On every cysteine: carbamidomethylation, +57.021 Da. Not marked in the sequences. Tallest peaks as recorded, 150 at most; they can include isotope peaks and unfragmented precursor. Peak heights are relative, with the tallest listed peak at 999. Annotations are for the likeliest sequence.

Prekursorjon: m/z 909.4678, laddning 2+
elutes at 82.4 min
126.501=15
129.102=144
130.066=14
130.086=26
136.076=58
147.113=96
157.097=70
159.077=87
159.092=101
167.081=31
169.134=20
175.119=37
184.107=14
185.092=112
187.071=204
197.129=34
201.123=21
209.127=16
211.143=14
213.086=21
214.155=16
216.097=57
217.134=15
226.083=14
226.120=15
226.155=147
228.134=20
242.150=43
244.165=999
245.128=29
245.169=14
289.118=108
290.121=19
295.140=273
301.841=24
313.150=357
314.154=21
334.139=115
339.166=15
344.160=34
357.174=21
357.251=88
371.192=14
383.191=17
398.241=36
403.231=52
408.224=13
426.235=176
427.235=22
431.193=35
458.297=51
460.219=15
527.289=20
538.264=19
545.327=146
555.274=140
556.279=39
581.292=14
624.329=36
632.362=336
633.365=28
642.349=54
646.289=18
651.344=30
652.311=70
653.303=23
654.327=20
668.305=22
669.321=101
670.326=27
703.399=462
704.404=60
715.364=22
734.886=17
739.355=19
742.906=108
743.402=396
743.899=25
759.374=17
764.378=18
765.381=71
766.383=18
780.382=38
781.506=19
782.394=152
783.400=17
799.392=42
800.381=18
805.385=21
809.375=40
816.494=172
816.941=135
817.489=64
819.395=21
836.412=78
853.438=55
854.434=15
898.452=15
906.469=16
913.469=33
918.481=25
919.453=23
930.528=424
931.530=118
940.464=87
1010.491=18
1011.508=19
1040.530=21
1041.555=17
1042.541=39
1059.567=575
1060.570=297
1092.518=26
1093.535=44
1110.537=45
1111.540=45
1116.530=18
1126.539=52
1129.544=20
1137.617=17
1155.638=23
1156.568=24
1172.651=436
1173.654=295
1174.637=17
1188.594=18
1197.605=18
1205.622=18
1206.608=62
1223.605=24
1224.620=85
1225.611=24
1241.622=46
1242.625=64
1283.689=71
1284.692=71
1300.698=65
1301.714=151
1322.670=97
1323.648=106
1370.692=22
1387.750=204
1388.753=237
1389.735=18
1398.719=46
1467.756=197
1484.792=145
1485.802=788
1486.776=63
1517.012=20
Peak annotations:
y(1) +K	147.113
y(2) +P	244.165
y(3) +L	357.251
y(4) +T	458.297
y(5) +S	545.327
y(6) +S	632.362
y(7) +A	703.399
y(8) +L	816.494
y(9) +N	930.528
y(10) +E	1059.567
y(11) +L	1172.651
y(12) +Q	1300.698
y(13) +S	1387.750
y(14) +P	1484.792
y(14)^2	742.906
b(2) +DA	187.071
b(3) +F	334.139
b(4) +P	431.193
b(6) +SQ	646.289
b(7) +L	759.374
y(1)-H2O	129.102
y(1)-NH3	130.086
y(2)-H2O	226.155
y(10)-H2O	1041.555
y(10)-NH3	1042.541
y(11)-NH3	1155.638
y(12)-NH3	1283.689
y(12)-NH3^2	642.349
y(14)-NH3	1467.756
a(2)	159.077
internal PS-CO	157.097
internal PS-H2O	167.081
internal PS	185.092
internal LP	211.143
internal QL-CO	214.155
internal SQ	216.097
internal FP-CO	217.134
internal NL	228.134
internal QL	242.150
internal FP	245.128
internal PSQ-H2O	295.140
internal PSQ	313.150
internal LEN-H2O	339.166
internal LEN	357.174
internal QLE	371.192
internal PSQL	426.235
internal FPSQ	460.219
internal PSQLE	555.274
internal PSQLEN	669.321
y(2) 13C	245.169
internal PSQ 13C	314.154
internal PSQL 13C	427.235
internal PSQLE 13C	556.279
y(6) 13C	633.365
internal PSQLEN 13C	670.326
y(7) 13C	704.404
y(9) 13C	931.530
y(10) 13C	1060.570
y(11) 13C	1173.654
y(12)-NH3 13C	1284.692
y(13) 13C	1388.753
Best candidate: DAFPSQLENLASSTLPK [99%]
PTMs: none; Chemical formula: C80H128N20O28; Calculated monoisotopic mass: 1816.9207 Da; Precursor error: +0.2 ppm; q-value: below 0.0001; Taxon: Sordaria macrospora; Order not shown by the fragments: D1-A2

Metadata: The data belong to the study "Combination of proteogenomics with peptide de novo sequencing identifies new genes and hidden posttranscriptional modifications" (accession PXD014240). The sample under study is from Sordaria macrospora. Conditions of this sample: strain: R19027 (wild type); genotype: wild type; genome: PRJNA391581; material: mycelium; time: 7 days; medium: BMM liquid medium; method: trypsin digestion, pH 8. Digestion of the proteins employed trypsin.